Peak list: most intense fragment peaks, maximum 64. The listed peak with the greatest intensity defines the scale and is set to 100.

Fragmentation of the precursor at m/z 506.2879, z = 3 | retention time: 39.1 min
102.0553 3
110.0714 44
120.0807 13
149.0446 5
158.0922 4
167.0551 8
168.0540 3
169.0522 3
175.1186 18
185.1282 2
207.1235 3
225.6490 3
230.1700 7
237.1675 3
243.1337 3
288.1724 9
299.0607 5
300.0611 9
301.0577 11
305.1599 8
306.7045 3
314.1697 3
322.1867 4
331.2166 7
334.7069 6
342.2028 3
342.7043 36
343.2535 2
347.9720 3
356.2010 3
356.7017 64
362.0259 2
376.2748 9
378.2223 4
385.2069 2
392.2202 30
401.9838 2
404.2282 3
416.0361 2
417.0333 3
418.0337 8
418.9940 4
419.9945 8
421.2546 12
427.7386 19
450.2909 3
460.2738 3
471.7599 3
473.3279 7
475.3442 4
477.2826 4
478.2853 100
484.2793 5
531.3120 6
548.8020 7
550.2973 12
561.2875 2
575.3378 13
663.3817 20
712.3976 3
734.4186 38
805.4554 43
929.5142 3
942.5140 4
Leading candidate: (tmt)-TFPHAALEVFR - 99%
Calculated monoisotopic mass: 1515.8401 Da
Mass error: +1.2 ppm
Bonds covered: 10 of 10
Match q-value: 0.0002
Identified fragments:
| m/z | ion |
|---|---|
| 175.12 | y1 |
| 322.19 | y2 |
| 421.25 | y3 |
| 550.30 | y4 |
| 663.38 | y5 |
| 734.42 | y6 |
| 805.46 | y7 |
| 942.51 | y8 |
| 471.76 | y8++ |
| 331.22 | b1 |
| 478.29 | b2 |
| 575.34 | b3 |
| 712.40 | b4 |
| 356.70 | b4++ |
| 392.22 | b5++ |
| 427.74 | b6++ |
| 484.28 | b7++ |
| 548.80 | b8++ |
| 158.09 | y1-NH3 |
| 305.16 | y2-NH3 |
| 404.23 | y3-NH3 |
| 460.27 | b2-H2O |
| 450.29 | a2 |
| 185.13 | int AL |
| 243.13 | int LE |
| 314.17 | int ALE |
| 342.20 | int LEV |
| 385.21 | int AALE |
| 102.06 | imm E |
| 110.07 | imm H |
| 120.08 | imm F |
| 230.17 | intact tag |

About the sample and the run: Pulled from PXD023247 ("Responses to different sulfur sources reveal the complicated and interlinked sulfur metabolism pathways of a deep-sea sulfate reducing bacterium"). Sampled organism(s): Oceanidesulfovibrio marinus. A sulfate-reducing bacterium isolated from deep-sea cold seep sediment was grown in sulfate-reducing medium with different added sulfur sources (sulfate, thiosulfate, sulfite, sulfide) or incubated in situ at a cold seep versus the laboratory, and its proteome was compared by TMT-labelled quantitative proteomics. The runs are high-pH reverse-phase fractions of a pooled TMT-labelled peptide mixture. Conditions of this sample: run type: fraction series; strain: CS1; material: cells. The proteins underwent trypsin digestion. Instrument used: Q Exactive Plus. Fragmentation used: HCD.